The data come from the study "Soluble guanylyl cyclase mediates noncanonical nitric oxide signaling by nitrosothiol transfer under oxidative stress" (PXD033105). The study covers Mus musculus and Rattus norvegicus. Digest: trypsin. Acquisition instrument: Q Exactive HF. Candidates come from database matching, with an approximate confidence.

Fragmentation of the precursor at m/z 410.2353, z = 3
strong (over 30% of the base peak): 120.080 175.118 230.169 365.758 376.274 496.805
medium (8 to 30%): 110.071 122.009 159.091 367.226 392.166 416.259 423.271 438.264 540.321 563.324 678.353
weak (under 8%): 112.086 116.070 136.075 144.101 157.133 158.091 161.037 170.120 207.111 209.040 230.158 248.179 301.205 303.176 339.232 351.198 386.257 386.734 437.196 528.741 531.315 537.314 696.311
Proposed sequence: (tmt)-HALDFIQR (confidence 0.99)
Monoisotopic mass: 1227.6927 Da
Explained intensity: 56%
Bond coverage: 7 of 7
Source protein: Aspartoacylase (Aspa, Q9R1T5)
Location: 200-207
Protein's organism: Rattus norvegicus
Neutral mass: 1227.684 Da
Order taken from the database: none
Matched peaks: 175.118 y1; 303.176 y2; 416.259 y3; 563.324 y4; 678.353 y5; 367.226 b1; 438.264 b2; 158.091 y1-NH3; 339.232 a1; 110.071 H immonium; 112.086 R-NH3 immonium; 120.080 F immonium; 230.169 whole tag